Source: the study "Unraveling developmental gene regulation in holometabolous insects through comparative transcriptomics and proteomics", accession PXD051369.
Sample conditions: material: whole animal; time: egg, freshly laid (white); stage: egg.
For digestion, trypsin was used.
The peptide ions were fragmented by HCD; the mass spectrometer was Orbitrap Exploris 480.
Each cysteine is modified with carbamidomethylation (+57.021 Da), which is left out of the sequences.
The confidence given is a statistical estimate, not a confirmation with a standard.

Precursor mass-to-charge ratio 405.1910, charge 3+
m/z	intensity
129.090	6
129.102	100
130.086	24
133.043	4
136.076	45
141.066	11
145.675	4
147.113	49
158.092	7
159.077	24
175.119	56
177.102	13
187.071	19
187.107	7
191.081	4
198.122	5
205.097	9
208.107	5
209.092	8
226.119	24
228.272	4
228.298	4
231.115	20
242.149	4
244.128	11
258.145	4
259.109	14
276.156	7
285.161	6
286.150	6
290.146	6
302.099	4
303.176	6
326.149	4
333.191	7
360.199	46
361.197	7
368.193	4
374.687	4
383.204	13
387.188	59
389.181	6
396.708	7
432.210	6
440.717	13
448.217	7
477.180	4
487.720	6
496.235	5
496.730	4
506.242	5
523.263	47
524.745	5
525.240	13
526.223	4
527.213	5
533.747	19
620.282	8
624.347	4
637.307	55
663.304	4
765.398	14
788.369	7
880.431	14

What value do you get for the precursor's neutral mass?
Subtract 1.00728 from the m/z and multiply the result by 3: 1212.551 Da.

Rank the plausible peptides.
FGEDKNYGQR (confidence 99%)

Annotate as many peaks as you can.
y1 175.119 | y2 303.176 | y3 360.199 | y4 523.263 | y5 637.307 | y6 765.398 | y6++ 383.204 | y7 880.431 | y7++ 440.717 | y9++ 533.747 | b2 205.097 | y1-NH3 158.092 | y2-NH3 286.150 | y4-NH3 506.242 | y5-NH3 620.282 | y6-NH3++ 374.687 | y8-H2O++ 496.235 | y8-NH3++ 496.730 | y9-H2O++ 524.745 | y9-NH3++ 525.240 | a2 177.102 | int(GE-CO) 159.077 | int(GE) 187.071 | int(DK) 244.128 | int(GED) 302.099 | immonium Y 136.076

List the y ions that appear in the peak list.
y1, y2, y3, y4, y5, y6, y7 and y9.

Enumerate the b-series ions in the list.
b2.

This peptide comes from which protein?
Ubiquitin thioesterase OTU (733039, A0A8R2GAI8), residues 212 to 221.

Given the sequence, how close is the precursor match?
The deviation from the calculated m/z of 405.1914 is -1.0 ppm.